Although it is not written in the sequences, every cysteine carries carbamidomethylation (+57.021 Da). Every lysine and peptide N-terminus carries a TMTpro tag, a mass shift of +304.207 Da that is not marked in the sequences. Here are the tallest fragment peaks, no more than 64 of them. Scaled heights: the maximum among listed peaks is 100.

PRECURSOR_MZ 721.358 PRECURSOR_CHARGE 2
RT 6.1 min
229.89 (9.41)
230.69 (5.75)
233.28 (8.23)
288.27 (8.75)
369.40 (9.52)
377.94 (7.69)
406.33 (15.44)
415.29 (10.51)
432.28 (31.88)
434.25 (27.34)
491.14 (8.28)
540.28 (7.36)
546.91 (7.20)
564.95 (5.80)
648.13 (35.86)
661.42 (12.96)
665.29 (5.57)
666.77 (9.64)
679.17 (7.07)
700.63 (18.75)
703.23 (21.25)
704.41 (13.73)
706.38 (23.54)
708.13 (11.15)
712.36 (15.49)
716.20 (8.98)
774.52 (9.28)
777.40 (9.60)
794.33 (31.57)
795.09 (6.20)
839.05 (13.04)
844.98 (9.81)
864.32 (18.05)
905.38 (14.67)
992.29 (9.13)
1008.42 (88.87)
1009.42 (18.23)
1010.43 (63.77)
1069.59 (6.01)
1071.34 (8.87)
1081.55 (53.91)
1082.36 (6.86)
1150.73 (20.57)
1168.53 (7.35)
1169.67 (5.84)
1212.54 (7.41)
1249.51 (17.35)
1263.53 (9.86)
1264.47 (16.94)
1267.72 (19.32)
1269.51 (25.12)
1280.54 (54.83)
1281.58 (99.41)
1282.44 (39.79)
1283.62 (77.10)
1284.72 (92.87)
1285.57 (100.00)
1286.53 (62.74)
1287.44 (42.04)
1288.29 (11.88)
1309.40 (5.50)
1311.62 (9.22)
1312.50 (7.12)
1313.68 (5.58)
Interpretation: EGSSESEASVR
Confidence: 99%
Modified residues: only the fixed ones
Monoisotopic mass: 1440.7017 Da
Order not fixed by the main ion series: S6-E7, V10-R11
Ions assigned: a1 at 406.33; y4-NH3 at 415.29; y4 at 432.28; b1 at 434.25; b2 at 491.14; y6 at 648.13; b4 at 665.29; prec-H2O++ at 712.36; y7 at 777.40; b5 at 794.33; y8 at 864.32; y10 at 1008.42; y10 M+1 at 1009.42; b7 at 1010.43; b8 at 1081.55; b8 M+1 at 1082.36; b9 at 1168.53; b9 M+1 at 1169.67; b10-H2O at 1249.51

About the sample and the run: Source species: Mus musculus. Conditions of this sample: material: liver; mixed channels: liver from 8 mouse strains (129S1/SvImJ, A/J, C57BL/6J, CAST/EiJ, NOD/ShiLtJ, NZO/HlLtJ, PWK/PhJ, WSB/EiJ). The protease here was trypsin. The instrument in this experiment was Orbitrap Eclipse; ions were fragmented by CID. The fragment scans are low resolution (about ±0.5 m/z).